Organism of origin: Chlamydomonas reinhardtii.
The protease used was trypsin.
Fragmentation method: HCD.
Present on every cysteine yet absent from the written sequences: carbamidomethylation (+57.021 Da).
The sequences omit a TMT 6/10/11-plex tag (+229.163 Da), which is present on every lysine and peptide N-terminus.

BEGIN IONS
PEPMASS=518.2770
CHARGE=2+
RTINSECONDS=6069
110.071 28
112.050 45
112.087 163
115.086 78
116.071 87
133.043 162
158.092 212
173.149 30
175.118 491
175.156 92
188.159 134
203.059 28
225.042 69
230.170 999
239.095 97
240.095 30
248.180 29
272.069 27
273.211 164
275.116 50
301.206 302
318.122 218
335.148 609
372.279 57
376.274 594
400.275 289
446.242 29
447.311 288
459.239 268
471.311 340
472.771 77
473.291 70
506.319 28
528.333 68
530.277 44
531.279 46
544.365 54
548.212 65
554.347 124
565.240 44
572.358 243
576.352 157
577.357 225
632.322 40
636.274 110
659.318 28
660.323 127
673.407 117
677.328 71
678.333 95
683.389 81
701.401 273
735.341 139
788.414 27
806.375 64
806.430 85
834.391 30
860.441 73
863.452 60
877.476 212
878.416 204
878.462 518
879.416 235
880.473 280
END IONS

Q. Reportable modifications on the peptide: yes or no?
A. No.

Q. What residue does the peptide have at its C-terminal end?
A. Arginine (R).

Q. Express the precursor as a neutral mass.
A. 1034.539 Da, the result of (m/z minus 1.00728) times 2.

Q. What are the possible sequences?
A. AVATECR - 99%

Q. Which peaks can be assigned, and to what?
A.
  112.087 imm. R-NH3
  133.043 imm. C(cam)
  158.092 y1-NH3
  175.118 y1
  230.170 tag ion
  273.211 a1
  301.206 b1
  318.122 y2-NH3
  335.148 y2
  372.279 a2
  400.275 b2
  471.311 b3
  544.365 a4
  548.212 y4-NH3
  554.347 b4-H2O
  565.240 y4
  572.358 b4
  636.274 y5
  673.407 a5
  683.389 b5-H2O
  701.401 b5
  735.341 y6

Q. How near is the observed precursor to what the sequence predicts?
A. m/z (calc) = 518.2764; error = +1.2 ppm.